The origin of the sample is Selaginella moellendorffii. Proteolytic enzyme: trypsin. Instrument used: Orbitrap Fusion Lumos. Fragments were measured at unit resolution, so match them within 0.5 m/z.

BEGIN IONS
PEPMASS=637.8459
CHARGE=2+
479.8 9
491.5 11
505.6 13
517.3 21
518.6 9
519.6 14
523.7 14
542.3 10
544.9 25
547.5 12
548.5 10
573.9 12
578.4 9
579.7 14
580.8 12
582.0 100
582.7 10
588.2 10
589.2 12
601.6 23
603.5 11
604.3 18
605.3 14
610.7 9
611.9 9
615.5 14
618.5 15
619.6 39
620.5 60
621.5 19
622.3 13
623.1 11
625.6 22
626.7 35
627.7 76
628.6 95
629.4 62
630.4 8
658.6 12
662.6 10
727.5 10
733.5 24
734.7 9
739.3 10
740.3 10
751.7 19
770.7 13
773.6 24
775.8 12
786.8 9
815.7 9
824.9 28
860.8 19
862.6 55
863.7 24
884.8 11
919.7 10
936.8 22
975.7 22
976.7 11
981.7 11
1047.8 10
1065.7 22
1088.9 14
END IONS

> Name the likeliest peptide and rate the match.
VSLLEESGALEK, probability 99%

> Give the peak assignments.
517.3: y5; 604.3: y6 +S; 733.5: y7 +E; 862.6: y8 +E; 975.7: y9 +L; 1088.9: y10 +L; 542.3: b5; 815.7: b8 +ESG; 981.7: b10-18; 628.6: prec-18^2+; 734.7: y7 isotope; 863.7: y8 isotope; 976.7: y9 isotope

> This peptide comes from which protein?
Uncharacterized protein (SELMODRAFT_94950, D8RJ94), residues 198 to 209 (not unique: other genes encoding it, 1).

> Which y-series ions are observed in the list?
y5, y6, y7, y8, y9 and y10.

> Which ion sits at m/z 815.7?
The peak at m/z 815.7 is assigned to b8, which represents the first 8 residues (VSLLEESG), charge 1+.